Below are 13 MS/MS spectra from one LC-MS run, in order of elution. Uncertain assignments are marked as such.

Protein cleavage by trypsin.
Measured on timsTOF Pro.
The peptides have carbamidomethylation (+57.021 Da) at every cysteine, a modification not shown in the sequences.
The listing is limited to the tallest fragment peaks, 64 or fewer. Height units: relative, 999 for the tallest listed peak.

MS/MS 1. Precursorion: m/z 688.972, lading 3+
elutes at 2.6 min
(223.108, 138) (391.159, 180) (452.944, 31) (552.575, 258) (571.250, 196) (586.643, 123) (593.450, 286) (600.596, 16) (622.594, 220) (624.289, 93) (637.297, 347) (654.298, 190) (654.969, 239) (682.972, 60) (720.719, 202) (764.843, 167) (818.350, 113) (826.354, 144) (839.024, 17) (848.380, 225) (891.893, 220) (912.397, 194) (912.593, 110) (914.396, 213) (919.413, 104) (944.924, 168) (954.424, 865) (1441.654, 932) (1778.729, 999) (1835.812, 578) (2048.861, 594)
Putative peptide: SAAGSYSGSRTGASSNTSSSSR
Estimated probability: 0.60
Peaks accounted for: {"y12++": 571.250, "y6+": 624.289, "parent-H2O+++": 682.972, "y16++": 764.843, "y9+": 912.397, "y20-H2O++": 944.924, "b16+": 1441.654, "y19+": 1835.812}

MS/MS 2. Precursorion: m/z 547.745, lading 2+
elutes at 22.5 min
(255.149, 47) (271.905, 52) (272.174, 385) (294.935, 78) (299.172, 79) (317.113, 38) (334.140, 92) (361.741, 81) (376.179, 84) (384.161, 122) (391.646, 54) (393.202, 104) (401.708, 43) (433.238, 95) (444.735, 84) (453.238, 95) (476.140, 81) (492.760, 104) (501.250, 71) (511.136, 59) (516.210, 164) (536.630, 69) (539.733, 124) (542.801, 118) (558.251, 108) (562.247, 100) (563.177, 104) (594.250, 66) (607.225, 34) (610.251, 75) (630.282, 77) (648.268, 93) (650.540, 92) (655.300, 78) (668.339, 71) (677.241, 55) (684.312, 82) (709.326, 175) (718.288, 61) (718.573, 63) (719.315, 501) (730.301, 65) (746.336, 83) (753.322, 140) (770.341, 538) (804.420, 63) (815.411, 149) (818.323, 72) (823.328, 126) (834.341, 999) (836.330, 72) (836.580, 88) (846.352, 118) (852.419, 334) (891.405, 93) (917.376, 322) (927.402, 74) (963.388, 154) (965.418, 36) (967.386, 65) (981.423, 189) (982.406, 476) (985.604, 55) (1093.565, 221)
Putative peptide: IFDAM[Oxidation]NDPR
Estimated probability: 0.99
Peaks accounted for: {"y2-NH3+": 255.149, "y2+": 272.174, "int(FDA)": 334.140, "y4+": 501.250, "b5+": 594.250, "y5+": 648.268, "y6+": 719.315, "y7-CH4SO+": 770.341, "b7+": 823.328, "y7+": 834.341, "y8-H2O+": 963.388, "y8+": 981.423}

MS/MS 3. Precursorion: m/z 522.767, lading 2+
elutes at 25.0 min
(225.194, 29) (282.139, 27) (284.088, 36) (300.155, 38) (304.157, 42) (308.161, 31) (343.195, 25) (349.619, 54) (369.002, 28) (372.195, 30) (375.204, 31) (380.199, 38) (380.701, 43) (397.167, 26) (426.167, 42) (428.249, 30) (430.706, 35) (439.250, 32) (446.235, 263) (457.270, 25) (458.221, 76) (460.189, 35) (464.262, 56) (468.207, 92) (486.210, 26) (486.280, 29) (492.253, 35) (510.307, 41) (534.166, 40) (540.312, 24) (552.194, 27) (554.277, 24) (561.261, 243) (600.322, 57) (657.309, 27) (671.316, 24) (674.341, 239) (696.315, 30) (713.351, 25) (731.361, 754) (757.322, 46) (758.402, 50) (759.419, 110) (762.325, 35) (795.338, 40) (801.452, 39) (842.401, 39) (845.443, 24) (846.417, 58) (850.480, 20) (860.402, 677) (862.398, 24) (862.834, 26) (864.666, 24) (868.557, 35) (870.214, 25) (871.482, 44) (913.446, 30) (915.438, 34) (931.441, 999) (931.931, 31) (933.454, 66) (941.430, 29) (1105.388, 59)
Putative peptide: IAEGLDAAER
Estimated probability: 0.99
Peaks accounted for: {"int(EGL)": 300.155, "y2+": 304.157, "y8++": 430.706, "y4+": 446.235, "y5+": 561.261, "y6-NH3+": 657.309, "y6+": 674.341, "y7-H2O+": 713.351, "y7+": 731.361, "y8-H2O+": 842.401, "y8+": 860.402, "y9-H2O+": 913.446, "y9+": 931.441}

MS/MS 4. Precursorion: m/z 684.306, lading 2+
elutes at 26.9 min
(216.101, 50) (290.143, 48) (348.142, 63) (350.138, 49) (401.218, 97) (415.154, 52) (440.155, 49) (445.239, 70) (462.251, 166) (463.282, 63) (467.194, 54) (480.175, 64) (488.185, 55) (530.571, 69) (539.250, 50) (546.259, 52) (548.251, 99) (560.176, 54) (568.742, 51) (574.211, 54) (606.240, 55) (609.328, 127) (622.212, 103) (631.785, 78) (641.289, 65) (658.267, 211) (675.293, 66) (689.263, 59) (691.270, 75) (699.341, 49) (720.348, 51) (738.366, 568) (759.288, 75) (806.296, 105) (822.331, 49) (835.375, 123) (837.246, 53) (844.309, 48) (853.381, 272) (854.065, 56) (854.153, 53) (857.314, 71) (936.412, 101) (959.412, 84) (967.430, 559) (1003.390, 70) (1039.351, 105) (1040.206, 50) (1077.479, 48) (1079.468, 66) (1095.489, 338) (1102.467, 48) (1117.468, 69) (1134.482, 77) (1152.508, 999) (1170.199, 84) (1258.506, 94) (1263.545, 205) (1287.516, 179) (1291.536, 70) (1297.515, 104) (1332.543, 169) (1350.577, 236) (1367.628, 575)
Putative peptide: SQGQNDEFDSIK
Estimated probability: 0.99
Peaks accounted for: {"b2+": 216.101, "int(GQND)": 415.154, "y4+": 462.251, "y9-H2O++": 539.250, "y9++": 548.251, "y5+": 609.328, "y11-H2O++": 631.785, "parent-H2O++": 675.293, "y6-H2O+": 720.348, "y6+": 738.366, "b7+": 759.288, "y7-H2O+": 835.375, "y7+": 853.381, "y8+": 967.430, "b9-H2O+": 1003.390, "y9-H2O+": 1077.479, "y9+": 1095.489, "y10+": 1152.508, "y11-NH3+": 1263.545}

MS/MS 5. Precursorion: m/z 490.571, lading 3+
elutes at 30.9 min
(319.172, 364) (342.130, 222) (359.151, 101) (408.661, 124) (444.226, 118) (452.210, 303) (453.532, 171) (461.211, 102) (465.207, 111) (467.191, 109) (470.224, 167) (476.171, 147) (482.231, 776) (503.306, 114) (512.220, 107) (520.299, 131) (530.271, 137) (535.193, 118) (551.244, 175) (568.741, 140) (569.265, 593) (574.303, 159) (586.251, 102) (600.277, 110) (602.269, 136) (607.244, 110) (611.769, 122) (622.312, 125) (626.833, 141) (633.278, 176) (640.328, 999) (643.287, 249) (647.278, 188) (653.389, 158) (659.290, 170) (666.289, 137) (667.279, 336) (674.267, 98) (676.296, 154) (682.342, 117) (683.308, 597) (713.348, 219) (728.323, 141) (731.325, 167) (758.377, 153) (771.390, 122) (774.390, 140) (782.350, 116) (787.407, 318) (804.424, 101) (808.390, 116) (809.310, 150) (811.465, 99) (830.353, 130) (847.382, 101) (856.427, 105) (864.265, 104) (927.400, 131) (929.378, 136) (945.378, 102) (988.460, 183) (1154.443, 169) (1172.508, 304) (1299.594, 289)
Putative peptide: GIKPEDFNSYGSR
Estimated probability: 0.99
Peaks accounted for: {"y3+": 319.172, "int(PED)": 342.130, "y4-NH3+": 465.207, "int(KPED)": 470.224, "y4+": 482.231, "y5+": 569.265, "y10++": 586.251, "b6-H2O+": 622.312, "b6+": 640.328, "y6-NH3+": 666.289, "y6+": 683.308, "b7+": 787.407, "y8-H2O+": 927.400, "b9+": 988.460, "y11+": 1299.594}

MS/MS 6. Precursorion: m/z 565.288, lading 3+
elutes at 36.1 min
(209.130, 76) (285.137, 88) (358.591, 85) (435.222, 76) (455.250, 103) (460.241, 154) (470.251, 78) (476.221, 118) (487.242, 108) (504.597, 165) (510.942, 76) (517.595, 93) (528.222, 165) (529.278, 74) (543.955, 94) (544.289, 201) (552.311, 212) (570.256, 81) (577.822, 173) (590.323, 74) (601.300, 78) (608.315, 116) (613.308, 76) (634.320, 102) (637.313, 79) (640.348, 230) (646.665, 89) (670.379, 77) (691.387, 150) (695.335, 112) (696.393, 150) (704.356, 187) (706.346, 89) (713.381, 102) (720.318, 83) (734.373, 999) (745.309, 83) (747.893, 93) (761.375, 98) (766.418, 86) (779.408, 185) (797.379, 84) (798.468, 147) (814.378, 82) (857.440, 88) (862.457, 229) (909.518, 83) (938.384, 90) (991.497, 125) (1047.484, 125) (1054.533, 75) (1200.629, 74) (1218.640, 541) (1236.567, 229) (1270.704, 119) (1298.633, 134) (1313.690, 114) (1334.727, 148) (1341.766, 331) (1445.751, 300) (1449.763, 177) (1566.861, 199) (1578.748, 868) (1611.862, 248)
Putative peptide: M[Oxidation]TNLDLQKPLETM[Oxidation]K
Estimated probability: 0.90
Peaks accounted for: {"y4-CH4SO+": 460.241, "b4+": 476.221, "b9++": 529.278, "parent-CH4SO+++": 543.955, "y9++": 552.311, "y10-NH3++": 601.300, "y5+": 637.313, "y6-CH4SO+": 670.379, "y6+": 734.373, "y7-CH4SO+": 798.468, "b7-H2O+": 814.378, "y7+": 862.457, "y10-H2O+": 1200.629, "y10+": 1218.640, "y11-H2O+": 1313.690, "y12+": 1445.751}

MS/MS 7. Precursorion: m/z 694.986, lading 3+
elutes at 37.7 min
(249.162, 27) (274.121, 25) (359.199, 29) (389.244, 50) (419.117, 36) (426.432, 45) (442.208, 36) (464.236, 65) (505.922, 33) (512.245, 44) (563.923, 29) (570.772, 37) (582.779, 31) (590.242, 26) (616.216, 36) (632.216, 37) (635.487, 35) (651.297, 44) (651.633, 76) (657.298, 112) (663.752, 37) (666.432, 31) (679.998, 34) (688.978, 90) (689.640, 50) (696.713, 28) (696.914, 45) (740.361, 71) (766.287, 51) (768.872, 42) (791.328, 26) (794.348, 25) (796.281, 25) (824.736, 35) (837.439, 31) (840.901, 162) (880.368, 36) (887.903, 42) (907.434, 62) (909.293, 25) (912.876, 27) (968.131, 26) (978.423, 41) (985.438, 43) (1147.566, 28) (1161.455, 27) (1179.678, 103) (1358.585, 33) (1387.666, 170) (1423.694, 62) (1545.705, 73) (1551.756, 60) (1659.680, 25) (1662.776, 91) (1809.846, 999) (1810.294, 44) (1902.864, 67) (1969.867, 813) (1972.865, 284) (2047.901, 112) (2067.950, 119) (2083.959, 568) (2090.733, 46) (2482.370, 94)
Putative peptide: ICEEEQDYQTREILEK
Estimated probability: 0.90
Peaks accounted for: {"b2+": 274.121, "y3+": 389.244, "y15+++": 657.298, "parent-H2O+++": 688.978, "b12++": 791.328, "y13++": 840.901, "y15++": 985.438, "y12+": 1551.756, "y13-H2O+": 1662.776, "y14+": 1809.846, "y15+": 1969.867}

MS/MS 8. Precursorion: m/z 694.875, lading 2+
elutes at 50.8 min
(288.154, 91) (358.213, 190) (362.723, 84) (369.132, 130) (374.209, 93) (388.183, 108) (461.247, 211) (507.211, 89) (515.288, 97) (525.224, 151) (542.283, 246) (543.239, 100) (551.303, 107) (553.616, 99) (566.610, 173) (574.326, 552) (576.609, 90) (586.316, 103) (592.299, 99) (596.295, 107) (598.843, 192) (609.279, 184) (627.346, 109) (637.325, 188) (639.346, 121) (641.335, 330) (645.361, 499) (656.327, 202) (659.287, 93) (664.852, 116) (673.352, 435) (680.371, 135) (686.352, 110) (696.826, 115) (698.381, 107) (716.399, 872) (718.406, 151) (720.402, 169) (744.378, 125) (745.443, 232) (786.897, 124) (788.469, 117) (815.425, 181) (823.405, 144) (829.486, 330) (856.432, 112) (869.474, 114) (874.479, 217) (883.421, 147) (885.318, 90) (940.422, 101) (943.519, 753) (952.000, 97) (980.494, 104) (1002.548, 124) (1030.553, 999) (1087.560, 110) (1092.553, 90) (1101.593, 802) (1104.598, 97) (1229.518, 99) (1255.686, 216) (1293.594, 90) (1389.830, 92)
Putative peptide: SSIASNLAAISAQR
Estimated probability: 0.99
Peaks accounted for: {"b3+": 288.154, "y3+": 374.209, "y4+": 461.247, "b6-NH3+": 543.239, "y11++": 551.303, "y5+": 574.326, "y12-H2O++": 598.843, "y6-H2O+": 627.346, "y6+": 645.361, "b7-NH3+": 656.327, "b7+": 673.352, "parent-NH3++": 686.352, "y7-H2O+": 698.381, "y7+": 716.399, "b8+": 744.378, "b9+": 815.425, "y8+": 829.486, "y9+": 943.519, "y10+": 1030.553, "y11+": 1101.593}

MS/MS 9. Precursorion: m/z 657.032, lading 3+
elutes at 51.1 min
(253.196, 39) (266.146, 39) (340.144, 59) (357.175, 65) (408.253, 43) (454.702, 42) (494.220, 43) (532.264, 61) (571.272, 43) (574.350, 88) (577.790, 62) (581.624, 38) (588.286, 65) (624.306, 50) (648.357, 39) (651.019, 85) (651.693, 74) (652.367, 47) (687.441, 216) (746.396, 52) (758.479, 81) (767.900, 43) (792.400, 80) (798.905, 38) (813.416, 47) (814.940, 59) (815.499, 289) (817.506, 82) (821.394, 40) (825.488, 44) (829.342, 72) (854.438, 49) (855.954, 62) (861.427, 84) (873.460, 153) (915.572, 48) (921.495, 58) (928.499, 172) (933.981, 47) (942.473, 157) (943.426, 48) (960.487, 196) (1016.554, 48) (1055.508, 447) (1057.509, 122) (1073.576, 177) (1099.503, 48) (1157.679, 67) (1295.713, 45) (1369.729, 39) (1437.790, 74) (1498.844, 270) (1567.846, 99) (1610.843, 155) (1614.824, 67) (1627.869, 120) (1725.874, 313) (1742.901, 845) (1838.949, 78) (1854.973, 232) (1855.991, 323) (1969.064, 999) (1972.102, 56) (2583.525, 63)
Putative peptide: LLDEGRAGENVGALLRGTK
Estimated probability: 0.99
Peaks accounted for: {"y8++": 408.253, "b11++": 577.790, "parent-H2O+++": 651.019, "y6+": 687.441, "b15-NH3++": 746.396, "y7+": 758.479, "y8+": 815.499, "y18++": 928.499, "b10+": 1055.508, "y11+": 1157.679, "y15+": 1498.844, "y16-NH3+": 1610.843, "y16+": 1627.869, "y17-NH3+": 1725.874, "y17+": 1742.901, "y18-NH3+": 1838.949, "y18+": 1855.991, "parent+": 1969.064}

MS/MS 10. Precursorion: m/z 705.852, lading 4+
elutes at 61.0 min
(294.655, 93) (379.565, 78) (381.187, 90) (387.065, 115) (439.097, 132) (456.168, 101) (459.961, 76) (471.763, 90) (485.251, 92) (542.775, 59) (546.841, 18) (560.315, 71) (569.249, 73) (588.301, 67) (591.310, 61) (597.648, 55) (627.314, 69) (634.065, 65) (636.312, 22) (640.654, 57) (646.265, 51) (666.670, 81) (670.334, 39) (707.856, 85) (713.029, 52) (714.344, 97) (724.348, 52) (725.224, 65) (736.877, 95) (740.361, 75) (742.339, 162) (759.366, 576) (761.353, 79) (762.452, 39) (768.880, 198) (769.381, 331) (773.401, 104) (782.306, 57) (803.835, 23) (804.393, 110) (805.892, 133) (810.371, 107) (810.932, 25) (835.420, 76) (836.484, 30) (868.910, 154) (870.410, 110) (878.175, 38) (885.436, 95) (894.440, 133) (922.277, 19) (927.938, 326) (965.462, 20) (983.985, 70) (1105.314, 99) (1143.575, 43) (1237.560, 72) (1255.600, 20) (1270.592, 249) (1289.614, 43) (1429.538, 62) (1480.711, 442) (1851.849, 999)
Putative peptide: IM[Oxidation]DVLGNPIDEAGPIGEEERM[Oxidation]PIHR
Estimated probability: 0.90
Peaks accounted for: {"b5+": 588.301, "b6-H2O+": 627.314, "y13-CH4SO++": 736.877, "y12++": 740.361, "b7-NH3+": 742.339, "b7+": 759.366, "y13++": 768.880, "y13++ M+1": 769.381, "y14++": 804.393, "y15++": 868.910, "y16+": 1851.849}

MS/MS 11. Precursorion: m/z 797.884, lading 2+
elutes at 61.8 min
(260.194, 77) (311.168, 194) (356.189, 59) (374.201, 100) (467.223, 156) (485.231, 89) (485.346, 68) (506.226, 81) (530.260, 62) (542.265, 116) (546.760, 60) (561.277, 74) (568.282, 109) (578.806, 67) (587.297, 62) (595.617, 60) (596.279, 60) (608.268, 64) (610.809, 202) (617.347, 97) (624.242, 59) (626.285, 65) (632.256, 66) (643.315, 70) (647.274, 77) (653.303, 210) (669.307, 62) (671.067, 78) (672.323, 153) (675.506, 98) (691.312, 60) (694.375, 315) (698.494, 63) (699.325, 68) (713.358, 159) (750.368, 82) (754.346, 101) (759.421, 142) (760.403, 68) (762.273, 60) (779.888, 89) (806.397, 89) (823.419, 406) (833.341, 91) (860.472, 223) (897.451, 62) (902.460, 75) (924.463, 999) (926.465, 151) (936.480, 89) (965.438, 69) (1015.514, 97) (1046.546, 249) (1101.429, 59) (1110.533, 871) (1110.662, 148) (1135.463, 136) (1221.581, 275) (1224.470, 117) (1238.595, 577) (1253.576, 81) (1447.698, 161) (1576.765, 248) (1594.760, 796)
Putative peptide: EGGLQWTESM[Oxidation]SILK
Estimated probability: 0.99
Peaks accounted for: {"y2+": 260.194, "int(GGLQ)": 356.189, "b5-H2O+": 467.223, "b5+": 485.231, "b6-H2O+": 653.303, "y6+": 694.375, "b7-H2O+": 754.346, "y7-CH4SO+": 759.421, "y7-NH3+": 806.397, "y7+": 823.419, "y8+": 924.463, "y9-CH4SO+": 1046.546, "y9+": 1110.533, "b10+": 1135.463, "y10-NH3+": 1221.581, "y10+": 1238.595, "y13-H2O+": 1447.698, "parent+": 1594.760}

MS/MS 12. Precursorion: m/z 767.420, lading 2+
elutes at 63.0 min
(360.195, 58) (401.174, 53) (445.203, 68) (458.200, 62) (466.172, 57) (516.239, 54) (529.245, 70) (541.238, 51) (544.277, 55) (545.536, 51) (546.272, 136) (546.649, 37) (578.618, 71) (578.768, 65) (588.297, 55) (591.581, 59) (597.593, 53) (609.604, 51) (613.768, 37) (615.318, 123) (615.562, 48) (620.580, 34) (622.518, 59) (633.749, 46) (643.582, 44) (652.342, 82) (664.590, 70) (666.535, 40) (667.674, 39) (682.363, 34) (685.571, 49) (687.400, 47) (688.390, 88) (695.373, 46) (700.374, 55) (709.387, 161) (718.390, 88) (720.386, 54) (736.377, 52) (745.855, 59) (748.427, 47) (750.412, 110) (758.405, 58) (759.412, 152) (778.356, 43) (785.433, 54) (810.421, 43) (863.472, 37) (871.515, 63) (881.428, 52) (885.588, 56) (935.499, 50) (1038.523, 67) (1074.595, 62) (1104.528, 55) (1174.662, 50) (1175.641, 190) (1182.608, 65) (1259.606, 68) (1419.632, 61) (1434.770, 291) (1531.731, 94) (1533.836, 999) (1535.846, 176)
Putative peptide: VPYTTTLAGAEAIVK
Estimated probability: 0.90
Peaks accounted for: {"b3+": 360.195, "b5-H2O+": 544.277, "y7+": 687.400, "y14-NH3++": 709.387, "b7-H2O+": 758.405, "y9+": 871.515, "y12+": 1174.662, "y14+": 1434.770, "parent+": 1533.836}

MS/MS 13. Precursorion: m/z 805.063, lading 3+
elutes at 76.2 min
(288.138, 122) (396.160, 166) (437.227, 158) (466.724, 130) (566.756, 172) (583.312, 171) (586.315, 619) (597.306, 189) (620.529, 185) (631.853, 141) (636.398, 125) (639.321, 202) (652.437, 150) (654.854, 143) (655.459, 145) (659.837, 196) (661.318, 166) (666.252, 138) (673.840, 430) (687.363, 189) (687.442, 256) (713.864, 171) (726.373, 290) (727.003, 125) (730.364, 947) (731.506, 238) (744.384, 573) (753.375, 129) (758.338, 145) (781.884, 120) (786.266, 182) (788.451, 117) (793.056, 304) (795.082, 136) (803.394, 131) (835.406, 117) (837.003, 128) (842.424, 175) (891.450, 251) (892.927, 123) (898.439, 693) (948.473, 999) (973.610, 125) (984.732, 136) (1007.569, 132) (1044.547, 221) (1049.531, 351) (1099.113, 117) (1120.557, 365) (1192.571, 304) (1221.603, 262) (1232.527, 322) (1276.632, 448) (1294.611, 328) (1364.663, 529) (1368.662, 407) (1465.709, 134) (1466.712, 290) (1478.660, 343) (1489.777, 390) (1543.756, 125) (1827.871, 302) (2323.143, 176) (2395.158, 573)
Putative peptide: M[Oxidation]RAGGAGIPAFFTATGFGTPVGEGK
Estimated probability: 0.90
Peaks accounted for: {"y9-H2O++": 437.227, "y6+": 586.315, "b14-H2O++": 673.840, "y7+": 687.363, "y8-H2O+": 726.373, "b8+": 730.364, "y8+": 744.384, "b17++": 835.406, "y17++": 842.424, "y9+": 891.450, "y10+": 948.473, "y12+": 1120.557, "y13+": 1221.603, "b14+": 1364.663, "y14+": 1368.662, "b15+": 1465.709, "b19+": 1827.871}